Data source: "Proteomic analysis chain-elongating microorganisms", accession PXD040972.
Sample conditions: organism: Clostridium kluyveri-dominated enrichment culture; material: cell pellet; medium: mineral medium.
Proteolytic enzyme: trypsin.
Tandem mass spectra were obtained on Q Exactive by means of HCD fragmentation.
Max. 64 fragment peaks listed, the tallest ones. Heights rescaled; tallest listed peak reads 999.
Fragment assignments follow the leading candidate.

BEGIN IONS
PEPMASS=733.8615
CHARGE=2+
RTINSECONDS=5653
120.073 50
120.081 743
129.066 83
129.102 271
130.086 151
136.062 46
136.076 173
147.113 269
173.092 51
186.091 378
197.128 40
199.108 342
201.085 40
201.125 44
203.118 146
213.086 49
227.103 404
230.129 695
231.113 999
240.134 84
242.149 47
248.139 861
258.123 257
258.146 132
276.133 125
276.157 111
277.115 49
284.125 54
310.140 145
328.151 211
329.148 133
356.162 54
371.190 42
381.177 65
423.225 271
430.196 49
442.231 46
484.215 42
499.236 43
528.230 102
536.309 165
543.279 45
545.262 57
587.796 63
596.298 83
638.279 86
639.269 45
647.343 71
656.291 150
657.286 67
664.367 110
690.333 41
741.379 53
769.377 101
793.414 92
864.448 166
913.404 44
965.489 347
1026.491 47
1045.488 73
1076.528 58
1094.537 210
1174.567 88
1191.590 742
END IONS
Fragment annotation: 147.113 -> y1+ +K; 276.157 -> y2+ +E; 423.225 -> y3+ +F; 536.309 -> y4+ +L; 664.367 -> y5+ +Q; 793.414 -> y6+ +E; 864.448 -> y7+ +A; 965.489 -> y8+ +T; 1094.537 -> y9+ +E; 596.298 -> y10++ +P; 276.133 -> b2+ +QF; 1191.590 -> b10+; 129.102 -> y1-H2O+; 130.086 -> y1-NH3+; 258.146 -> y2-H2O+; 647.343 -> y5-NH3+; 1076.528 -> y9-H2O+; 1174.567 -> y10-NH3+; 587.796 -> y10-NH3++; 258.123 -> b2-H2O+; 356.162 -> b3-NH3+; 484.215 -> b4-H2O+; 657.286 -> b6-NH3+; 913.404 -> b8-H2O+; 1026.491 -> b9-H2O+; 248.139 -> a2+; 173.092 -> int TA; 199.108 -> int PE-CO; 227.103 -> int PE; 242.149 -> int QL; 310.140 -> int PET-H2O; 328.151 -> int PET; 329.148 -> int AEQ; 430.196 -> int TAEQ; 442.231 -> int AEQL; 528.230 -> int PETAE; 656.291 -> int PETAEQ; 120.081 -> F immonium
Leading candidate: QFPETAEQLFEK
Certainty: 99%
Chemical formula: C67H99N15O22 | Calculated monoisotopic mass: 1465.7089 Da | Mass error: -0.3 ppm | Share of listed intensity explained: 67% | Cleavages seen: 10 of 11 | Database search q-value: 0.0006